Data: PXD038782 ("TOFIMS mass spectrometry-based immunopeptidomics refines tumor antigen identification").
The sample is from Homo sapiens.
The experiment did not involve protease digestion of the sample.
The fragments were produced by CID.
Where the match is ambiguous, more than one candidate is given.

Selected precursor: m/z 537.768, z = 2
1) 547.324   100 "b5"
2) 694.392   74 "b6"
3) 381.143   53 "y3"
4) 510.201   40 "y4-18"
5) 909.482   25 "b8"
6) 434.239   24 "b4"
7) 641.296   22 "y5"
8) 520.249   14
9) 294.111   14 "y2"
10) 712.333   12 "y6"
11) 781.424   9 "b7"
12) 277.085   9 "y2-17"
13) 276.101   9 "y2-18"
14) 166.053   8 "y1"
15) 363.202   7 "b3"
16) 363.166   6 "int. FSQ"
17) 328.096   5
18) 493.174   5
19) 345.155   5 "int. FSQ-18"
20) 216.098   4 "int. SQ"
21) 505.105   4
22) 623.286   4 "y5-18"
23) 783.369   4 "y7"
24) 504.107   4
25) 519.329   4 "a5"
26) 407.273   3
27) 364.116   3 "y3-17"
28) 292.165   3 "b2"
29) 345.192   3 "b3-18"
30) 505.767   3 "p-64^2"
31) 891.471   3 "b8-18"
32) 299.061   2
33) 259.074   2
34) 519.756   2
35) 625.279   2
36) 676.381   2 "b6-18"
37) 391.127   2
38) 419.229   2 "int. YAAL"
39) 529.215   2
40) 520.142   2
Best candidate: KYAALFSQM[Oxidation] (prob. 99%)
Elemental formula: C49H75N11O14S
Intensity explained: 90%
Cleavages seen: 7 of 8
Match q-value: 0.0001
Neutral mass: 1073.521 Da